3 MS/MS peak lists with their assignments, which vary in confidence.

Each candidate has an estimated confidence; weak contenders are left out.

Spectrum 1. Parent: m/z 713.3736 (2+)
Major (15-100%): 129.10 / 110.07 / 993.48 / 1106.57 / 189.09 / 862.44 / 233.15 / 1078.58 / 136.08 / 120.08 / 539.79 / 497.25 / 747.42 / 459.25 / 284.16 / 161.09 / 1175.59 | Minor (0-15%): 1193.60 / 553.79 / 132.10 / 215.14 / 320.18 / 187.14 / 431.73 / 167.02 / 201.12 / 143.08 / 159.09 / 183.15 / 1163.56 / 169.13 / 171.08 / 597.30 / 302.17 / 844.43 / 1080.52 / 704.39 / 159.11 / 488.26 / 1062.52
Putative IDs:
1. YRKALDDMISTL [weak]
2. YKRALDDMISTL [very weak]
These differ by one swap of neighbours.
Matched peaks, assuming the first: 132.10 y1 | 233.15 y2 | 320.18 y3 | 747.42 b6 | 862.44 b7 | 431.73 b7++ | 993.48 b8 | 497.25 b8++ | 1106.57 b9 | 553.79 b9++ | 1193.60 b10 | 597.30 b10++ | 215.14 y2-H2O | 302.17 y3-H2O | 844.43 b7-H2O | 1175.59 b10-H2O | 1078.58 a9 | 161.09 internal-ST-CO | 171.08 internal-ST-H2O | 189.09 internal-ST | 201.12 internal-IS | 136.08 imm. Y

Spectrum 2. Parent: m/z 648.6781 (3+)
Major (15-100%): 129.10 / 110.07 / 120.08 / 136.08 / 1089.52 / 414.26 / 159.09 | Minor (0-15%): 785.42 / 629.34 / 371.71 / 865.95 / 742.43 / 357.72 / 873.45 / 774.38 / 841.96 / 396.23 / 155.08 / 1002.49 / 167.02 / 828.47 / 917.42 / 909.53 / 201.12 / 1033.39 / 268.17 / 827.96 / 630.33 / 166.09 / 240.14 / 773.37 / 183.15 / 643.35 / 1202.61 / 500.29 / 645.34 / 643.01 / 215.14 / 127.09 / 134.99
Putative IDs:
1. RGASKEILSEVERNLQD [very strong]
Molecular formula: C80H138N26O30 | Precursor mass error: +2.7 ppm | Protein: T-complex protein 1 subunit gamma (CCT3, P49368)
Matched peaks: 645.34 y5 | 774.38 y6 | 873.45 y7 | 1002.49 y8 | 1089.52 y9 | 1202.61 y10 | 865.95 y15++ | 500.29 b5 | 629.34 b6 | 742.43 b7 | 371.71 b7++ | 785.42 b14++ | 841.96 b15++ | 643.01 precursor-NH3+++

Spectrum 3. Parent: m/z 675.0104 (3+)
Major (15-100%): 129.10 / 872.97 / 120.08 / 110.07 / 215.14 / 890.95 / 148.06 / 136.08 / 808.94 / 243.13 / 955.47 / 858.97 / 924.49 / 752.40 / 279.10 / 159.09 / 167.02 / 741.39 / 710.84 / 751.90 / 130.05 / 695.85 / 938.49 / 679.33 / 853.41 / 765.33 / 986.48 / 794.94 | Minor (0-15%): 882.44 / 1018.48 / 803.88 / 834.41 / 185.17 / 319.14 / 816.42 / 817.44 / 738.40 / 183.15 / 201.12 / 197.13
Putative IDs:
1. IEITREEDFTRILQME [very strong]
Molecular formula: C87H143N23O30S | Precursor mass error: +0.1 ppm | Protein: T-complex protein 1 subunit gamma (CCT3, P49368)
Matched peaks: 148.06 y1 | 279.10 y2 | 834.41 y13++ | 890.95 y14++ | 955.47 y15++ | 243.13 b2 | 986.48 b8 | 695.85 b11++ | 752.40 b12++ | 808.94 b13++ | 872.97 b14++ | 938.49 b15++ | 130.05 y1-H2O | 882.44 y14-NH3++ | 215.14 a2 | 120.08 imm. F

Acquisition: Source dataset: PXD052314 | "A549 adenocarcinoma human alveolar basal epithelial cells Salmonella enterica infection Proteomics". The study's record names Escherichia coli and Homo sapiens. There was no protease digestion in this experiment. Acquired on Orbitrap Exploris 480 with HCD.